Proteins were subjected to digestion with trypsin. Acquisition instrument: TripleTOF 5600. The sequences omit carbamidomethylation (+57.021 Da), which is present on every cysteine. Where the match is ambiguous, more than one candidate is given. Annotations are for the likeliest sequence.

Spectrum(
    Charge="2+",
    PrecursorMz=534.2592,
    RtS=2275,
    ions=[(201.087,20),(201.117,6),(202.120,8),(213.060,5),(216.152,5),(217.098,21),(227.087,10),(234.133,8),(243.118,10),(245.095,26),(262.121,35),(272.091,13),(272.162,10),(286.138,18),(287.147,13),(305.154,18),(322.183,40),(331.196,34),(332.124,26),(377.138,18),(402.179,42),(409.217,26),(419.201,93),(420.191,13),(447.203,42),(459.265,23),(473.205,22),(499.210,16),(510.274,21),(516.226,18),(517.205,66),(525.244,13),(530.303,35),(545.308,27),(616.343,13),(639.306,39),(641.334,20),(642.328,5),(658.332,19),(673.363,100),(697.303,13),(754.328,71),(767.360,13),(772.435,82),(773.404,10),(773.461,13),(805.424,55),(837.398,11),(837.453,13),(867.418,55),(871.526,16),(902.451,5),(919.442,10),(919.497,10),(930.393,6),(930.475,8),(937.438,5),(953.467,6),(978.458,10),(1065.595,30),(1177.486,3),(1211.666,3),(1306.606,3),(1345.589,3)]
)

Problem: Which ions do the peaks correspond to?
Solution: 322.183 is y2 +FR, 409.217 is y3 +S, 510.274 is y4 +T, 639.306 is y5 +E, 754.328 is y6 +D, 867.418 is y7 +L, 201.087 is b2 +AE, 305.154 is y2-NH3, 978.458 is y8-H2O, 525.244 is precursor-H2O 2+

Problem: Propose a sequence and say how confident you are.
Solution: AELDETSFR
Reliability: 90%

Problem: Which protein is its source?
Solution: Non-POU domain containing, octamer-binding (LOC110537265, A0A060WPE4), residues 118 to 126.

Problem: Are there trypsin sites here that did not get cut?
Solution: No site was missed.

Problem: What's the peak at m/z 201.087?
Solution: m/z 201.087: b2, the first 2 residues (AE), charge 1+.

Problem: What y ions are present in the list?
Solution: y2, y3, y4, y5, y6 and y7.